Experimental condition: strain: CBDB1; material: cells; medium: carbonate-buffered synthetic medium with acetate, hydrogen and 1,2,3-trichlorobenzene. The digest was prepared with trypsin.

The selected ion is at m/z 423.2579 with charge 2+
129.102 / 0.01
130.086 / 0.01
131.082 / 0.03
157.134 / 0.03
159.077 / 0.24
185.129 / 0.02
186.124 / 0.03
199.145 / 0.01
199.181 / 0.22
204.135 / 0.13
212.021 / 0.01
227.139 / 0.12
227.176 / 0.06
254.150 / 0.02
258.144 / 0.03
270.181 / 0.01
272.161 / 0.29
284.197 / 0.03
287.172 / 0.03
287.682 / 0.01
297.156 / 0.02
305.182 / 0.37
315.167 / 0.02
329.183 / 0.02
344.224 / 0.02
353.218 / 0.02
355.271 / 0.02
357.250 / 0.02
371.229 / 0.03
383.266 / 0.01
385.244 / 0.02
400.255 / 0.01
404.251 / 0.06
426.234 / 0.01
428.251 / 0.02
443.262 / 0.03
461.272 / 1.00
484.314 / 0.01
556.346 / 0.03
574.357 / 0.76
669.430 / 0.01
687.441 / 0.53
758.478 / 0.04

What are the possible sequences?
SALIGVTGK (prob. 99%)

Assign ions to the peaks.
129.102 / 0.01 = y1-H2O
130.086 / 0.01 = y1-NH3
131.082 / 0.03 = a2
157.134 / 0.03 = int AL-CO
159.077 / 0.24 = b2
185.129 / 0.02 = int AL
186.124 / 0.03 = y2-H2O
199.145 / 0.01 = ?
199.181 / 0.22 = int LI-CO
204.135 / 0.13 = y2
212.021 / 0.01 = ?
227.139 / 0.12 = ?
227.176 / 0.06 = int LI
254.150 / 0.02 = b3-H2O
258.144 / 0.03 = int GVT
270.181 / 0.01 = int IGV
272.161 / 0.29 = b3
284.197 / 0.03 = int LIG
287.172 / 0.03 = y3-H2O
287.682 / 0.01 = y6(2+)
297.156 / 0.02 = ?
305.182 / 0.37 = y3
315.167 / 0.02 = int GVTG
329.183 / 0.02 = ?
344.224 / 0.02 = y7(2+)
353.218 / 0.02 = ?
355.271 / 0.02 = ?
357.250 / 0.02 = a4
371.229 / 0.03 = y8-NH3(2+)
383.266 / 0.01 = int LIGV
385.244 / 0.02 = b4
400.255 / 0.01 = ?
404.251 / 0.06 = y4
426.234 / 0.01 = ?
428.251 / 0.02 = ?
443.262 / 0.03 = y5-H2O
461.272 / 1.00 = y5
484.314 / 0.01 = ?
556.346 / 0.03 = y6-H2O
574.357 / 0.76 = y6
669.430 / 0.01 = y7-H2O
687.441 / 0.53 = y7
758.478 / 0.04 = y8

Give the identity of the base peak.
Assignment for m/z 461.272: y5, i.e. the last 5 residues (GVTGK), charge 1+.

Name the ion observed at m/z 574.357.
The ion observed at m/z 574.357 is y6. It represents the last 6 residues (IGVTGK), charge 1+.

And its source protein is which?
Cell division protein FtsA (ftsA-2, Q3Z8S0), residues 73 to 81.